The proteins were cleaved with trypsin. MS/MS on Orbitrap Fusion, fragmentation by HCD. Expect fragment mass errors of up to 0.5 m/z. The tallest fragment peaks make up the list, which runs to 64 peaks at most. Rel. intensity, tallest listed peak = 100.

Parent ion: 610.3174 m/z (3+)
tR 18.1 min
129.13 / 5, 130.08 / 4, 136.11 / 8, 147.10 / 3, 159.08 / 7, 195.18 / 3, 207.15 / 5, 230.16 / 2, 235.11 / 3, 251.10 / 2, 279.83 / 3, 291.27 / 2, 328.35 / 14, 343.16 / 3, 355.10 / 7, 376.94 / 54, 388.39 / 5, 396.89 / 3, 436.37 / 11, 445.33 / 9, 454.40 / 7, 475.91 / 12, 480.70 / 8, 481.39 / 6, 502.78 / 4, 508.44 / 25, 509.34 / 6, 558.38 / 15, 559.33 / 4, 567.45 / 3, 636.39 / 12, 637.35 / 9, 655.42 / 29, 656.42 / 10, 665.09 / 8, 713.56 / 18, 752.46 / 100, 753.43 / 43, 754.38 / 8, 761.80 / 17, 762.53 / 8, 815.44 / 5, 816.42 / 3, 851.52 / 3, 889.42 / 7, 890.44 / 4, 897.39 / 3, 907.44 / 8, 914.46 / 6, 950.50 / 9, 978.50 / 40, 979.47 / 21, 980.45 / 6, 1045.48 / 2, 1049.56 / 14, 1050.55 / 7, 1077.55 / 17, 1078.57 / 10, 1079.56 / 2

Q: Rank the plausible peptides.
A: {"AYMRNPSSAVPPPAGSVK": "99%"}

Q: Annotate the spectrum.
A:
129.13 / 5 y1-H2O+, 130.08 / 4 n/a, 136.11 / 8 Y immonium, 147.10 / 3 y1+, 159.08 / 7 n/a, 195.18 / 3 n/a, 207.15 / 5 a2+, 230.16 / 2 n/a, 235.11 / 3 b2+, 251.10 / 2 n/a, 279.83 / 3 y6++, 291.27 / 2 n/a, 328.35 / 14 y7++, 343.16 / 3 n/a, 355.10 / 7 n/a, 376.94 / 54 y8++, 388.39 / 5 n/a, 396.89 / 3 n/a, 436.37 / 11 n/a, 445.33 / 9 n/a, 454.40 / 7 b8++, 475.91 / 12 n/a, 480.70 / 8 n/a, 481.39 / 6 n/a, 502.78 / 4 n/a, 508.44 / 25 n/a, 509.34 / 6 n/a, 558.38 / 15 y6+, 559.33 / 4 y6+ 13C, 567.45 / 3 n/a, 636.39 / 12 b5+ or b12++, 637.35 / 9 n/a, 655.42 / 29 y7+, 656.42 / 10 y7+ 13C, 665.09 / 8 n/a, 713.56 / 18 n/a, 752.46 / 100 y8+, 753.43 / 43 y8+ 13C, 754.38 / 8 n/a, 761.80 / 17 n/a, 762.53 / 8 n/a, 815.44 / 5 n/a, 816.42 / 3 n/a, 851.52 / 3 y9+, 889.42 / 7 b8-H2O+, 890.44 / 4 n/a, 897.39 / 3 n/a, 907.44 / 8 b8+, 914.46 / 6 n/a, 950.50 / 9 a9+, 978.50 / 40 b9+, 979.47 / 21 b9+ 13C, 980.45 / 6 n/a, 1045.48 / 2 n/a, 1049.56 / 14 a10+, 1050.55 / 7 n/a, 1077.55 / 17 b10+, 1078.57 / 10 b10+ 13C, 1079.56 / 2 n/a

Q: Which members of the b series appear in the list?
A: b2, b8, b9 and b10.

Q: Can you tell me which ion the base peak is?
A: m/z 752.46 is assigned as y8+, that is, the last 8 residues (PPPAGSVK), charge 1+.